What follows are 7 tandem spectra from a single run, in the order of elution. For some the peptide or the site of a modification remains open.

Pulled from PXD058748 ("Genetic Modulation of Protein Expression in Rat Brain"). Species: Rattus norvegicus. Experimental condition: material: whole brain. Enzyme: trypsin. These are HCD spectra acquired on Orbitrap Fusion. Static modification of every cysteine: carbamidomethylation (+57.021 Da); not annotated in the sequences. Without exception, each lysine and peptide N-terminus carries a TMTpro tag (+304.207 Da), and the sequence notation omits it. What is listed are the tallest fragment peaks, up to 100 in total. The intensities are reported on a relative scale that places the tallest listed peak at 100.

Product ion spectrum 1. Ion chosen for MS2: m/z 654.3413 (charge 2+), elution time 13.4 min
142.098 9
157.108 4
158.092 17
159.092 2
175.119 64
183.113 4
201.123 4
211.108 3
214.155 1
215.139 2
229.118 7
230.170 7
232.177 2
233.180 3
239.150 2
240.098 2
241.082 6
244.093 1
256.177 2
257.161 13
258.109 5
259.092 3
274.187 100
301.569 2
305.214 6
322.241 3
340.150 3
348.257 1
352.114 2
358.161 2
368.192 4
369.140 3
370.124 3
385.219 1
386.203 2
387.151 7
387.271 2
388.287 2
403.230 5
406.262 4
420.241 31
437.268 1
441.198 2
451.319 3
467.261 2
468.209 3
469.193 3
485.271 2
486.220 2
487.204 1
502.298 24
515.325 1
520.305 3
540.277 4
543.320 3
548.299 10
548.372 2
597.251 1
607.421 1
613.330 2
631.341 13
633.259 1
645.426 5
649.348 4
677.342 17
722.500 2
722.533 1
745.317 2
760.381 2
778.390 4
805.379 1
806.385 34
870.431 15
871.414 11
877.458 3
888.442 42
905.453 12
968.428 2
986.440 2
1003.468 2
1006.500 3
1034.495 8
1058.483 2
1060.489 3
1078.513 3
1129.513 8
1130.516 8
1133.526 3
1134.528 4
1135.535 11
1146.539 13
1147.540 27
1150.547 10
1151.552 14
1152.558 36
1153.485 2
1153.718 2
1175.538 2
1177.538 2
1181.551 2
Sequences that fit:
1. DQEEVEVR - high
Peak annotations: 175.12 y1 +R | 274.19 y2 +V | 403.23 y3 +E | 502.30 y4 +V | 631.34 y5 +E | 760.38 y6 +E | 888.44 y7 +Q | 420.24 b1 +D | 548.30 b2 +Q | 677.34 b3 +E | 806.39 b4 +E | 905.45 b5 +V | 1034.50 b6 +E | 157.11 y1-H2O | 158.09 y1-NH3 | 256.18 y2-H2O | 257.16 y2-NH3 | 385.22 y3-H2O | 386.20 y3-NH3 | 485.27 y4-NH3 | 613.33 y5-H2O | 870.43 y7-H2O | 871.41 y7-NH3 | 520.31 a2 | 649.35 a3 | 778.39 a4 | 877.46 a5 | 1006.50 a6 | 201.12 int. EV-CO | 211.11 int. EV-H2O | 229.12 int. EV | 240.10 int. QE-H2O | 241.08 int. EE-H2O | 258.11 int. QE | 259.09 int. EE | 340.15 int. EEV-H2O | 358.16 int. EEV | 369.14 int. QEE-H2O | 387.15 int. QEE | 486.22 int. QEEV | 487.20 int. EEVE | 305.21 cleaved tag

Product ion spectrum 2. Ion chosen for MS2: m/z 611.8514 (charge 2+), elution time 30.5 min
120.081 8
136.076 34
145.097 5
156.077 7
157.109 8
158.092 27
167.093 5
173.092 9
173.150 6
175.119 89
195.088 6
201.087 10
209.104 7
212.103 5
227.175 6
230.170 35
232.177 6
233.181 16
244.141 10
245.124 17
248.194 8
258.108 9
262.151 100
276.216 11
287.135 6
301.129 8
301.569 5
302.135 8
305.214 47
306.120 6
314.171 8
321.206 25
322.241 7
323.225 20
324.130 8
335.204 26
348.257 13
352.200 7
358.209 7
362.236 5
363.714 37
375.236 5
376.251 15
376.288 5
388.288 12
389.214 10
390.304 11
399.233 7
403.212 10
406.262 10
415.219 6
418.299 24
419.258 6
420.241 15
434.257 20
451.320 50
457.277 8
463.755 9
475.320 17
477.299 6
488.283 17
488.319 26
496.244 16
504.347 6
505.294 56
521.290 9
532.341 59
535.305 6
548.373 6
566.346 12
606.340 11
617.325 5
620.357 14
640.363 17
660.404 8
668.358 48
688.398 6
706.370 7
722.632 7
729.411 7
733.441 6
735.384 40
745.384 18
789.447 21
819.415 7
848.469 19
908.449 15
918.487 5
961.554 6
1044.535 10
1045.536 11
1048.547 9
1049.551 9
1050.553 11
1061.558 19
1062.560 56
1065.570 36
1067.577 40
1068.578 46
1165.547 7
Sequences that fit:
1. ETAELLSR - high
Peak annotations: 175.12 y1 +R | 262.15 y2 +S | 375.24 y3 +L | 488.32 y4 +L | 688.40 y6 +AE | 789.45 y7 +T | 434.26 b1 +E | 535.31 b2 +T | 606.34 b3 +A | 735.38 b4 +E | 848.47 b5 +L | 961.55 b6 +L | 157.11 y1-H2O | 158.09 y1-NH3 | 244.14 y2-H2O | 245.12 y2-NH3 | 358.21 y3-NH3 | 406.26 a1 | 302.14 int. TAE | 314.17 int. AEL | 415.22 int. TAEL | 305.21 cleaved tag

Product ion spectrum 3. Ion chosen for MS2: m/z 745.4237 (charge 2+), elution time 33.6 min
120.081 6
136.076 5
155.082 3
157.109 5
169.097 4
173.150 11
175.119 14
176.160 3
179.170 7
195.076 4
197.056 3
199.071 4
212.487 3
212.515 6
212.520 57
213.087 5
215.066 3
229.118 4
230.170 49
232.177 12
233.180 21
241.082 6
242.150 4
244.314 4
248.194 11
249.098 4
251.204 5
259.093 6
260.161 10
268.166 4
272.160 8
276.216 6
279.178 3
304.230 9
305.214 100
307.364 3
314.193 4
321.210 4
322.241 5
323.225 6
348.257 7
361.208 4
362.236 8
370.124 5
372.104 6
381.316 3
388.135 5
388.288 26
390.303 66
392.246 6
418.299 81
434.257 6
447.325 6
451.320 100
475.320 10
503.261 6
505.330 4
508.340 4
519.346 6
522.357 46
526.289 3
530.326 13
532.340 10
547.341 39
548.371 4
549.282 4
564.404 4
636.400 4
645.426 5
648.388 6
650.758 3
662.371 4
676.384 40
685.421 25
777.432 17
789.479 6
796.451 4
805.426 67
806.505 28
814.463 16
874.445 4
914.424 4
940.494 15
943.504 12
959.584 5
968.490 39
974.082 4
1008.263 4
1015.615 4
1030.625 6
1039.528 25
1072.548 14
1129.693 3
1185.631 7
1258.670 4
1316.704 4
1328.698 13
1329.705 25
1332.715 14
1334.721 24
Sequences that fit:
1. IEEEYAK - medium
2. LEEEYAK - very low
Peak annotations (best match): 451.32 y1 +K | 522.36 y2 +A | 685.42 y3 +Y | 814.46 y4 +E | 943.50 y5 +E | 1072.55 y6 +E | 418.30 b1 +I | 547.34 b2 +E | 676.38 b3 +E | 805.43 b4 +E | 968.49 b5 +Y | 1039.53 b6 +A | 505.33 y2-NH3 | 796.45 y4-H2O | 390.30 a1 | 519.35 a2 | 648.39 a3 | 777.43 a4 | 940.49 a5 | 241.08 int. EE-H2O | 259.09 int. EE | 370.12 int. EEE-H2O | 388.14 int. EEE | 136.08 Y immonium | 305.21 cleaved tag

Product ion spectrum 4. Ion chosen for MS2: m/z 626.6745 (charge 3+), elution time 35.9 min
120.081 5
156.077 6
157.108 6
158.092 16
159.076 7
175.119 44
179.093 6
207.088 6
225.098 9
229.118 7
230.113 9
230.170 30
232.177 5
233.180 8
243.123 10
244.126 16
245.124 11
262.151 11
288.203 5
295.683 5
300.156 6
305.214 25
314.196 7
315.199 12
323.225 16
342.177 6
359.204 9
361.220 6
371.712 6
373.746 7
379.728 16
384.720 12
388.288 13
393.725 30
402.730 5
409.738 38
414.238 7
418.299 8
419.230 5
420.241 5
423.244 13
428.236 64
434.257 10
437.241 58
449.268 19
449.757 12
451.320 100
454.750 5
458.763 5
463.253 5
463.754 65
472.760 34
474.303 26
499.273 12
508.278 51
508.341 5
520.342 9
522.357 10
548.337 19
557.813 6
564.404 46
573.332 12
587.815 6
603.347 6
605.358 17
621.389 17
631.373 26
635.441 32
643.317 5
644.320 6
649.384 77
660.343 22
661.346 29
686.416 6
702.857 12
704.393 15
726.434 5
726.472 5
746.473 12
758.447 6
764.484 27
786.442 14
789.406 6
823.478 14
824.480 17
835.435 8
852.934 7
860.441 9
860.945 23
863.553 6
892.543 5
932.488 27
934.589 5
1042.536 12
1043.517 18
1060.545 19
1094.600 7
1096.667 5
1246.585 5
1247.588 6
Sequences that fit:
1. ERLDQPMTEIVSR - high
Peak annotations: 175.12 y1 +R | 262.15 y2 +S | 361.22 y3 +V | 474.30 y4 +I | 603.35 y5 +E | 704.39 y6 +T | 835.44 y7 +M | 932.49 y8 +P | 1060.55 y9 +Q | 434.26 b1 +E | 295.68 b2^2 +R | 409.74 b4^2 +LD | 587.82 b7^2 +QPM | 702.86 b9^2 +TE | 157.11 y1-H2O | 158.09 y1-NH3 | 245.12 y2-NH3 | 1042.54 y9-H2O | 1043.52 y9-NH3 | 573.33 b2-NH3 | 686.42 b3-NH3 | 305.21 cleaved tag

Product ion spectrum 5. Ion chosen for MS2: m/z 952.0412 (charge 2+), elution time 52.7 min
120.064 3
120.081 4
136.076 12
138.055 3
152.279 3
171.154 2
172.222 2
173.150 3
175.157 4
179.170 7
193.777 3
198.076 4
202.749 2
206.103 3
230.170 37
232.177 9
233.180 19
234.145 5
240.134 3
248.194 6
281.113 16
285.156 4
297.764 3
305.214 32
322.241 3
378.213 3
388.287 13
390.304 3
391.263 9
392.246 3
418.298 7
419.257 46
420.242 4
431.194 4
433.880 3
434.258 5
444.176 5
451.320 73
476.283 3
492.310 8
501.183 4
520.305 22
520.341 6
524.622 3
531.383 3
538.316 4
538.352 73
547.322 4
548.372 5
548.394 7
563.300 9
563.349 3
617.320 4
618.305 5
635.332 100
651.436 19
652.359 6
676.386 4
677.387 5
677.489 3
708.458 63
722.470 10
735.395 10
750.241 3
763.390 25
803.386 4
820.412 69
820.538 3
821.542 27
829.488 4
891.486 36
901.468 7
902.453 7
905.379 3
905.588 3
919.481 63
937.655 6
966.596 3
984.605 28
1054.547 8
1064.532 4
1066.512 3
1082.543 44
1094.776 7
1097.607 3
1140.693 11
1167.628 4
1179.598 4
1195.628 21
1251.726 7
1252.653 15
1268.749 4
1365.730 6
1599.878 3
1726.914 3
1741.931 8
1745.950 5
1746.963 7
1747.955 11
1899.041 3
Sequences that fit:
1. NTDQGVYLGLSK - high
Peak annotations: 451.32 y1 +K | 538.35 y2 +S | 651.44 y3 +L | 708.46 y4 +G | 821.54 y5 +L | 984.61 y6 +Y | 1140.69 y8 +GV | 1268.75 y9 +Q | 419.26 b1 +N | 520.31 b2 +T | 635.33 b3 +D | 763.39 b4 +Q | 820.41 b5 +G | 919.48 b6 +V | 1082.54 b7 +Y | 1195.63 b8 +L | 1252.65 b9 +G | 1365.73 b10 +L | 520.34 y2-H2O | 966.60 y6-H2O | 1251.73 y9-NH3 | 617.32 b3-H2O | 618.31 b3-NH3 | 803.39 b5-NH3 | 901.47 b6-H2O | 902.45 b6-NH3 | 1064.53 b7-H2O | 391.26 a1 | 492.31 a2 | 735.40 a4 | 891.49 a6 | 1054.55 a7 | 1167.63 a8 | 285.16 int. QGV | 136.08 Y immonium | 305.21 cleaved tag

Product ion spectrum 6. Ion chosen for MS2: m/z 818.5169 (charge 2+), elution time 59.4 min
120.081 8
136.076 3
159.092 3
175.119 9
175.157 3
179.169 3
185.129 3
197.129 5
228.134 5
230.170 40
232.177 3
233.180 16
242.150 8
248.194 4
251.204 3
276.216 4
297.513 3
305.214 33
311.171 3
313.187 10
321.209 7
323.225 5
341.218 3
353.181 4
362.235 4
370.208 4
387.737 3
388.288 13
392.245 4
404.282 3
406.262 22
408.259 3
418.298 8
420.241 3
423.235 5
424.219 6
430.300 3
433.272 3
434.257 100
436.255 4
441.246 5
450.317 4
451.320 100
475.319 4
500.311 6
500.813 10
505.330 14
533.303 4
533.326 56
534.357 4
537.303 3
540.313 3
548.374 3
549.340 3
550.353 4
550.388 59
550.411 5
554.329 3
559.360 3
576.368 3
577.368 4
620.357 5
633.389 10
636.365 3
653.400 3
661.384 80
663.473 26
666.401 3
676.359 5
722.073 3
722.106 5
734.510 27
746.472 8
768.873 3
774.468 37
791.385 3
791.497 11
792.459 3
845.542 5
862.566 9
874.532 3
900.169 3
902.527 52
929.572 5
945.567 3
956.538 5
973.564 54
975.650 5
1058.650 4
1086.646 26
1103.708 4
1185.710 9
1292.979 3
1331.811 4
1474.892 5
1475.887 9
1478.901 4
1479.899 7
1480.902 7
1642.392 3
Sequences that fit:
1. EVQLQAIVK - high
Peak annotations: 451.32 y1 +K | 550.39 y2 +V | 663.47 y3 +I | 734.51 y4 +A | 862.57 y5 +Q | 975.65 y6 +L | 1103.71 y7 +Q | 434.26 b1 +E | 533.33 b2 +V | 661.38 b3 +Q | 774.47 b4 +L | 902.53 b5 +Q | 973.56 b6 +A | 1086.65 b7 +I | 1185.71 b8 +V | 845.54 y5-NH3 | 956.54 b6-NH3 | 406.26 a1 | 505.33 a2 | 633.39 a3 | 746.47 a4 | 874.53 a5 | 945.57 a6 | 1058.65 a7 | 185.13 int. AI | 228.13 int. VQ | 242.15 int. QL | 313.19 int. LQA | 341.22 int. VQL | 370.21 int. QLQ | 441.25 int. QLQA | 305.21 cleaved tag

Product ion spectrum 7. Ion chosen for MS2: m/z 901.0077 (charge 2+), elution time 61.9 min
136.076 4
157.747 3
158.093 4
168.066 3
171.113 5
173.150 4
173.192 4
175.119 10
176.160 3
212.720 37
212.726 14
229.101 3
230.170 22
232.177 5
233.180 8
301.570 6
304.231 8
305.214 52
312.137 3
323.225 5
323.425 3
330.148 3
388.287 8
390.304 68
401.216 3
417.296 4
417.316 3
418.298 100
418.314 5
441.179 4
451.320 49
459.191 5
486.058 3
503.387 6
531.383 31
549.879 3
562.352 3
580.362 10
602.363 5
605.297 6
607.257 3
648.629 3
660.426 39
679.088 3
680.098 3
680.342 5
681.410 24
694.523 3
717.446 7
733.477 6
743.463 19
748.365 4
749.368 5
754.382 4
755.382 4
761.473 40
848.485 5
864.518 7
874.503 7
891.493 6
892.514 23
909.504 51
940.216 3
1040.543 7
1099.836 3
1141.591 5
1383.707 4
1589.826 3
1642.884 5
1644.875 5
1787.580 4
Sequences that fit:
1. IIETMPMTEK - high
Peak annotations: 451.32 y1 +K | 580.36 y2 +E | 681.41 y3 +T | 909.50 y5 +PM | 1040.54 y6 +M | 1141.59 y7 +T | 1383.71 y9 +IE | 418.30 b1 +I | 531.38 b2 +I | 660.43 b3 +E | 761.47 b4 +T | 892.51 b5 +M | 562.35 y2-H2O | 891.49 y5-H2O | 743.46 b4-H2O | 874.50 b5-H2O | 390.30 a1 | 503.39 a2 | 733.48 a4 | 864.52 a5 | 229.10 int. MP | 312.14 int. TMP-H2O | 330.15 int. TMP | 459.19 int. ETMP | 305.21 cleaved tag